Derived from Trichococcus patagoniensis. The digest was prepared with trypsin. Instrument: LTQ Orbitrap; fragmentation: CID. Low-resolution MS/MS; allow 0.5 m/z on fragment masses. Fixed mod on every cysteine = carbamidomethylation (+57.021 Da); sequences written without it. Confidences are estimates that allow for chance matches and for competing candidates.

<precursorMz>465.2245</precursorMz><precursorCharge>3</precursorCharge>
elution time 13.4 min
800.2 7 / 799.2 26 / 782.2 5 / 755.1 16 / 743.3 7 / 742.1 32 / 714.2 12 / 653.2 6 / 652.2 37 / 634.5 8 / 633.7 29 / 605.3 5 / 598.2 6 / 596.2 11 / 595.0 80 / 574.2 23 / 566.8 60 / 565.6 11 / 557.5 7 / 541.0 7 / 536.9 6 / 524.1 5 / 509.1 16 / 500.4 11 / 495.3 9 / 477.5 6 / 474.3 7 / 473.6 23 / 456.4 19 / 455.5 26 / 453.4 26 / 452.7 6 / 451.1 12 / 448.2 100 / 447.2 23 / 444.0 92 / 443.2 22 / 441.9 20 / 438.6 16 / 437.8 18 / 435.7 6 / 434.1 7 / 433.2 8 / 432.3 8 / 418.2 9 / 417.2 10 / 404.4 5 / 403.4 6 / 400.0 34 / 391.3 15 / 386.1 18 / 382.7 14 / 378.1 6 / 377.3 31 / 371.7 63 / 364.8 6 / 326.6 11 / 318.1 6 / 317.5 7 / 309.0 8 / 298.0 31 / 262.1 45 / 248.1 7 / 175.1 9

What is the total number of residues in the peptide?
Peptide length = 12 residues.

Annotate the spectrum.
y1 at 175.1 | y2 at 262.1 | y5++ at 298.0 | b6++ at 326.6 | y6++ at 371.7 | y3 at 377.3 | b7++ at 400.0 | y7++ at 435.7 | y4 at 448.2 | b8++ at 473.6 | b9++ at 509.1 | b5 at 524.1 | y9++ at 536.9 | b10++ at 566.8 | y5 at 595.0 | y5 13C at 596.2 | y10++ at 605.3 | b6 at 652.2 | b6 13C at 653.2 | y6 at 742.1 | y6 13C at 743.3 | b7-NH3 at 782.2 | b7 at 799.2 | b7 13C at 800.2

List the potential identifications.
LAHTTQFM[Oxidation]ADSR
Match confidence: near certain, 99%

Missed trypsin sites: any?
Missed cleavages: none.

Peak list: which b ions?
b5, b6, b7, b8, b9 and b10.